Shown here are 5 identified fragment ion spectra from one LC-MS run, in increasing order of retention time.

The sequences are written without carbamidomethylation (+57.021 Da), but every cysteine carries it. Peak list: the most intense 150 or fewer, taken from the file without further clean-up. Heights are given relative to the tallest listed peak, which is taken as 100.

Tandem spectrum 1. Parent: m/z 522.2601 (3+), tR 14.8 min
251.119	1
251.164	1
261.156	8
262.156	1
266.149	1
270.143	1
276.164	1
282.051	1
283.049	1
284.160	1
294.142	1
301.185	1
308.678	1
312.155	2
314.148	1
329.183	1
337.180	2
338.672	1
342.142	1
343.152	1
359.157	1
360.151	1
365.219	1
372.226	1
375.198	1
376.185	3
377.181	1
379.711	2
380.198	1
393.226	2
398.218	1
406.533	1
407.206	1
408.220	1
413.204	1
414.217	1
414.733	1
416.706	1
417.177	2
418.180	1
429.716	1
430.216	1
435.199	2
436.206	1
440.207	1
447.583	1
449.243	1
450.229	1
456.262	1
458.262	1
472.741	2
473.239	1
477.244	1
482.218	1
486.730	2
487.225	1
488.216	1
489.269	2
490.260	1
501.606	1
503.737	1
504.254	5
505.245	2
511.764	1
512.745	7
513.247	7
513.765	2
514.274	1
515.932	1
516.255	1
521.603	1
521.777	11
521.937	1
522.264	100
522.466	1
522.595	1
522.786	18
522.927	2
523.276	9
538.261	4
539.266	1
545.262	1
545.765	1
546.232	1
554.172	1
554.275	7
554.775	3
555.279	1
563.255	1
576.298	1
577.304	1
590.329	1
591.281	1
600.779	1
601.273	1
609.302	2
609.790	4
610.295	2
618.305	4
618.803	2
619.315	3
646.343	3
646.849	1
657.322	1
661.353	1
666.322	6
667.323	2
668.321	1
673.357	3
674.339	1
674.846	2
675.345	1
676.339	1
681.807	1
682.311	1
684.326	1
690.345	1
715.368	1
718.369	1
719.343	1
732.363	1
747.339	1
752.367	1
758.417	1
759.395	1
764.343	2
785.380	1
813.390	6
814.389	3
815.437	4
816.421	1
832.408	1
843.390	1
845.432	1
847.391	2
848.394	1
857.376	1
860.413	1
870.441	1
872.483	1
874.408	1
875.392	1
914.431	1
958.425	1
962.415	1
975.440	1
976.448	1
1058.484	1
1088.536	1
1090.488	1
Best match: ESLQYRDPSIN(+0.98)NK (prob. 90%); or ESLQYRDPSINN(+0.98)K (prob. 5%)
Explained intensity: 22%
Residues the ladder does not order: R6-D7, N12-K13
Fragment assignments for the first candidate:
m/z 261.156: y2
m/z 376.185: y3
m/z 489.269: y4
m/z 576.298: y5
m/z 673.357: y6
m/z 337.180: y6^2+
m/z 472.741: y8^2+
m/z 554.275: y9^2+
m/z 618.305: y10^2+
m/z 674.846: y11^2+
m/z 718.369: y12^2+
m/z 359.157: y3-17
m/z 545.262: y9-18^2+
m/z 609.302: y10-18^2+
m/z 609.790: y10-17^2+
m/z 666.322: y11-17^2+
m/z 312.155: b3-18
m/z 440.207: b4-18
m/z 380.198: b6-18^2+
m/z 874.408: b7-18
m/z 875.392: b7-17
m/z 486.730: b8-17^2+
m/z 1058.484: b9-18
m/z 516.255: parent-18^3+
m/z 329.183: int SLQ
m/z 413.204: int DPSI
m/z 435.199: int YRD
m/z 563.255: int QYRD
m/z 436.206: int YRD iso1
m/z 473.239: y8^2+ iso1
m/z 545.765: y9-18^2+ iso1
m/z 554.775: y9^2+ iso1
m/z 555.279: y9^2+ iso2
m/z 577.304: y5 iso1
m/z 610.295: y10-17^2+ iso1
m/z 618.803: y10^2+ iso1
m/z 675.345: y11^2+ iso1

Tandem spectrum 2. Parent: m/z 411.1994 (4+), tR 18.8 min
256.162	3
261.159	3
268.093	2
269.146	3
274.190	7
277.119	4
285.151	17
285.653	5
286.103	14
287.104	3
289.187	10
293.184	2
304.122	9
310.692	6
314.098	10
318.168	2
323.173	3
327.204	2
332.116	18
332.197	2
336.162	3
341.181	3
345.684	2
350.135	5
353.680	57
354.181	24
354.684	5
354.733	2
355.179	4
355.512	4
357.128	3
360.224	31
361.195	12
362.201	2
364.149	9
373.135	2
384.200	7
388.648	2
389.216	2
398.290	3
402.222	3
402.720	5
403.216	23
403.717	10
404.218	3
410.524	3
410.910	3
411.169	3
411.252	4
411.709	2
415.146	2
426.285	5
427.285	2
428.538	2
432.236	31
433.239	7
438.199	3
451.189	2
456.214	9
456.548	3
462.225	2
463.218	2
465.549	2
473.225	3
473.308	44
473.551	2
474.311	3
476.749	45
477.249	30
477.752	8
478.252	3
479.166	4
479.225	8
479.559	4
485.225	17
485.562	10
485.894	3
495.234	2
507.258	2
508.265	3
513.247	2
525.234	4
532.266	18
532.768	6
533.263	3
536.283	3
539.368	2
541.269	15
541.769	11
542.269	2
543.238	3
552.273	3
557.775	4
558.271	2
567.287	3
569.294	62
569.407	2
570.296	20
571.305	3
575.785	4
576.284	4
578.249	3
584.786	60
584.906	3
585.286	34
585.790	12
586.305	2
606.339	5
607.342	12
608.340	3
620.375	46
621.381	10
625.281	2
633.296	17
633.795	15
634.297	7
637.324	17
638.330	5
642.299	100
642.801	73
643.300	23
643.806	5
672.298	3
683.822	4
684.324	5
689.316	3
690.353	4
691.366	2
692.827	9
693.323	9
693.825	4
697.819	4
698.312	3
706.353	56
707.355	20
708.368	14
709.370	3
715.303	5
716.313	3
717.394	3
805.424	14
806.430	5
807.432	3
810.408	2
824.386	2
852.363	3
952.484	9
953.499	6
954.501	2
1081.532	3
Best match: GLSTDSEFVHHAWR (prob. 99%)
Explained intensity: 66%
Residues the ladder does not order: G1-S3, W13-R14
Fragment assignments:
m/z 361.195: y2
m/z 432.236: y3
m/z 569.294: y4
m/z 285.151: y4^2+
m/z 706.353: y5
m/z 353.680: y5^2+
m/z 805.424: y6
m/z 403.216: y6^2+
m/z 269.146: y6^3+
m/z 952.484: y7
m/z 476.749: y7^2+
m/z 318.168: y7^3+
m/z 1081.532: y8
m/z 541.269: y8^2+
m/z 584.786: y9^2+
m/z 642.299: y10^2+
m/z 428.538: y10^3+
m/z 692.827: y11^2+
m/z 462.225: y11^3+
m/z 552.273: y4-17
m/z 532.266: y8-18^2+
m/z 575.785: y9-18^2+
m/z 633.296: y10-18^2+
m/z 683.822: y11-18^2+
m/z 341.181: b4-18
m/z 456.214: b5-18
m/z 543.238: b6-18
m/z 277.119: int EF
m/z 364.149: int SEF
m/z 384.200: int FVH
m/z 463.218: int SEFV
m/z 513.247: int EFVH
m/z 285.653: y4^2+ iso1
m/z 354.181: y5^2+ iso1
m/z 354.684: y5^2+ iso2
m/z 362.201: y2 iso1
m/z 403.717: y6^2+ iso1
m/z 404.218: y6^2+ iso2
m/z 433.239: y3 iso1
m/z 477.249: y7^2+ iso1
m/z 477.752: y7^2+ iso2
m/z 478.252: y7^2+ iso3
m/z 532.768: y8-18^2+ iso1
m/z 541.769: y8^2+ iso1
m/z 542.269: y8^2+ iso2
m/z 570.296: y4 iso1
m/z 576.284: y9-18^2+ iso1
m/z 585.286: y9^2+ iso1
m/z 585.790: y9^2+ iso2
m/z 633.795: y10-18^2+ iso1
m/z 634.297: y10-18^2+ iso2
m/z 642.801: y10^2+ iso1
m/z 643.300: y10^2+ iso2
m/z 643.806: y10^2+ iso3
m/z 684.324: y11-18^2+ iso1
m/z 693.323: y11^2+ iso1
m/z 693.825: y11^2+ iso2
m/z 707.355: y5 iso1
m/z 806.430: y6 iso1
m/z 807.432: y6 iso2

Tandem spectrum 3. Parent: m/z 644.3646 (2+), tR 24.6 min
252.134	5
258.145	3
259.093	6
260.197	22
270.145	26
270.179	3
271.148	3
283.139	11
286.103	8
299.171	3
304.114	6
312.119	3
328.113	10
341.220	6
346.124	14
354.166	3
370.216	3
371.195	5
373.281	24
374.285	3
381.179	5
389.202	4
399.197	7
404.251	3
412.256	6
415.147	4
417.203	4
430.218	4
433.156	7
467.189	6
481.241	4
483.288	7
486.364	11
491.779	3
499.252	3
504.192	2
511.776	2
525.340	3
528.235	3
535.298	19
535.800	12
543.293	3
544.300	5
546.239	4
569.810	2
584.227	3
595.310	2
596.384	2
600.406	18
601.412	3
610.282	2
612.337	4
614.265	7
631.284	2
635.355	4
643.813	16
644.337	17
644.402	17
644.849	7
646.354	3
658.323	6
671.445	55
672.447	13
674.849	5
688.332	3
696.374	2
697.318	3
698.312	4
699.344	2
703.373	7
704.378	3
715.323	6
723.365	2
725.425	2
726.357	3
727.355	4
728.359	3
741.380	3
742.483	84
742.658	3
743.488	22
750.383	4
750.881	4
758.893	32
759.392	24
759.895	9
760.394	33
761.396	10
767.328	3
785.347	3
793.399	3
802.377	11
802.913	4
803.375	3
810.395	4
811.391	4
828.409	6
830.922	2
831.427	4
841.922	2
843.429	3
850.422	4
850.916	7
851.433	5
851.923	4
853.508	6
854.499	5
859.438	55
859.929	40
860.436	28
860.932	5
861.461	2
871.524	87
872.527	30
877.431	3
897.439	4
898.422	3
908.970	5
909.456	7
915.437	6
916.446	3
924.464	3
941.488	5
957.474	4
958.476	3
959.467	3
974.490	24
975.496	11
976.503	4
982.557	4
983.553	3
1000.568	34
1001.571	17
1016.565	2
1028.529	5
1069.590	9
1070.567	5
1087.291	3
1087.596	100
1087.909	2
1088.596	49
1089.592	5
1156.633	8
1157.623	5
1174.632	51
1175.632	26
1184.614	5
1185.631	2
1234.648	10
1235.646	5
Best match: LSSEEAANILIK (prob. 90%)
Explained intensity: 57%
Residues the ladder does not order: I11-K12
Fragment assignments:
m/z 260.197: y2
m/z 373.281: y3
m/z 486.364: y4
m/z 600.406: y5
m/z 671.445: y6
m/z 742.483: y7
m/z 871.524: y8
m/z 1000.568: y9
m/z 1087.596: y10
m/z 544.300: y10^2+
m/z 1174.632: y11
m/z 417.203: b4
m/z 546.239: b5
m/z 915.437: b9
m/z 1028.529: b10
m/z 853.508: y8-18
m/z 854.499: y8-17
m/z 982.557: y9-18
m/z 491.779: y9-18^2+
m/z 1069.590: y10-18
m/z 1070.567: y10-17
m/z 535.298: y10-18^2+
m/z 1156.633: y11-18
m/z 270.145: b3-18
m/z 528.235: b5-18
m/z 897.439: b9-18
m/z 898.422: b9-17
m/z 389.202: a4
m/z 635.355: parent-18^2+
m/z 259.093: int EE
m/z 286.103: int SSE-18
m/z 299.171: int ANI
m/z 304.114: int SSE
m/z 328.113: int SEE-18
m/z 341.220: int NIL
m/z 346.124: int SEE
m/z 412.256: int ANIL
m/z 433.156: int SSEE
m/z 271.148: b3-18 iso1
m/z 374.285: y3 iso1
m/z 535.800: y10-18^2+ iso1
m/z 601.412: y5 iso1
m/z 672.447: y6 iso1
m/z 743.488: y7 iso1
m/z 872.527: y8 iso1
m/z 916.446: b9 iso1
m/z 983.553: y9-18 iso1
m/z 1001.571: y9 iso1
m/z 1088.596: y10 iso1
m/z 1089.592: y10 iso2
m/z 1175.632: y11 iso1

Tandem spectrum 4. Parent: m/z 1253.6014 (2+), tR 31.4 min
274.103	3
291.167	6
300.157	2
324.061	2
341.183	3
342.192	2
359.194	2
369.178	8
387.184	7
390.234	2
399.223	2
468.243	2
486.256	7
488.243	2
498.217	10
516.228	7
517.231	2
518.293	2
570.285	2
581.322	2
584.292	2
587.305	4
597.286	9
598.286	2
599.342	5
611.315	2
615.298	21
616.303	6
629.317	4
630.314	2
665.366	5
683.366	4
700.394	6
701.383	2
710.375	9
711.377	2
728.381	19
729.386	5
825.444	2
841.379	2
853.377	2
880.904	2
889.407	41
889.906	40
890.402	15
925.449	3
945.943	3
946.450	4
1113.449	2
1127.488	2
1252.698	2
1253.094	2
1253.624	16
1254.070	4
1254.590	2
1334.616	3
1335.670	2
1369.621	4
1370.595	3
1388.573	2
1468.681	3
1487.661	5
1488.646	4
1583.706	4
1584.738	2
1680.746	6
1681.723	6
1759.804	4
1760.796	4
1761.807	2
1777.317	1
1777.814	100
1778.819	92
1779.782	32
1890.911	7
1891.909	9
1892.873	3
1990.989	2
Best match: ESGLEVLPPDVNQSDMEFGAVSGK selected as M+1 (prob. 99%)
Explained intensity: 77%
Residues the ladder does not order: E1-G3, N12-Q13, S14-D15, M16-E17, G19-A20, S22-K24
Fragment assignments:
m/z 291.167: y3
m/z 390.234: y4
m/z 518.293: y6
m/z 665.366: y7
m/z 925.449: y9
m/z 1127.488: y11
m/z 1369.621: y13
m/z 1468.681: y14
m/z 1583.706: y15
m/z 1680.746: y16
m/z 1777.814: y17
m/z 889.407: y17^2+
m/z 1890.911: y18
m/z 945.943: y18^2+
m/z 274.103: b3
m/z 387.184: b4
m/z 516.228: b5
m/z 615.298: b6
m/z 728.381: b7
m/z 825.444: b8
m/z 1759.804: y17-18
m/z 880.904: y17-17^2+
m/z 369.178: b4-18
m/z 498.217: b5-18
m/z 597.286: b6-18
m/z 710.375: b7-18
m/z 359.194: a4
m/z 587.305: a6
m/z 1253.094: parent^2+
m/z 300.157: int GLE
m/z 399.223: int GLEV
m/z 517.231: b5 iso1
m/z 598.286: b6-18 iso1
m/z 616.303: b6 iso1
m/z 711.377: b7-18 iso1
m/z 729.386: b7 iso1
m/z 889.906: y17^2+ iso1
m/z 890.402: y17^2+ iso2
m/z 946.450: y18^2+ iso1
m/z 1760.796: y17-18 iso1
m/z 1761.807: y17-18 iso2
m/z 1778.819: y17 iso1
m/z 1891.909: y18 iso1

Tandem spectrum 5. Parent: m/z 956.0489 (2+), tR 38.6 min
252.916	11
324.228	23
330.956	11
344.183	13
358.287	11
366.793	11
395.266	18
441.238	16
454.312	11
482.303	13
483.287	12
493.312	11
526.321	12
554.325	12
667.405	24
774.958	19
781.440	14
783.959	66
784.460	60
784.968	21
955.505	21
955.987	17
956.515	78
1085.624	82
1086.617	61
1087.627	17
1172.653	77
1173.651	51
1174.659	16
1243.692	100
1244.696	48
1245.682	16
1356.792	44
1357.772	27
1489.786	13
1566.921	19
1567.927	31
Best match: TLEPLLASPVTAAELVTGK selected as M+1 (prob. 90%)
Explained intensity: 68%
Residues the ladder does not order: T1-E3, P9-K19
Fragment assignments:
m/z 1085.624: y11
m/z 1172.653: y12
m/z 1243.692: y13
m/z 1356.792: y14
m/z 1566.921: y16
m/z 783.959: y16^2+
m/z 344.183: b3
m/z 441.238: b4
m/z 554.325: b5
m/z 667.405: b6
m/z 774.958: y16-18^2+
m/z 324.228: int PLL
m/z 395.266: int PLLA
m/z 482.303: int PLLAS
m/z 784.460: y16^2+ iso1
m/z 784.968: y16^2+ iso2
m/z 1173.651: y12 iso1
m/z 1174.659: y12 iso2
m/z 1244.696: y13 iso1
m/z 1567.927: y16 iso1

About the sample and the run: Organism of origin: Myxococcus xanthus DK 1622. Conditions of this sample: strain: DK1622 background; material: cells. The enzyme used for digestion was trypsin. Precursors were fragmented using HCD; instrument: Orbitrap Exploris 480.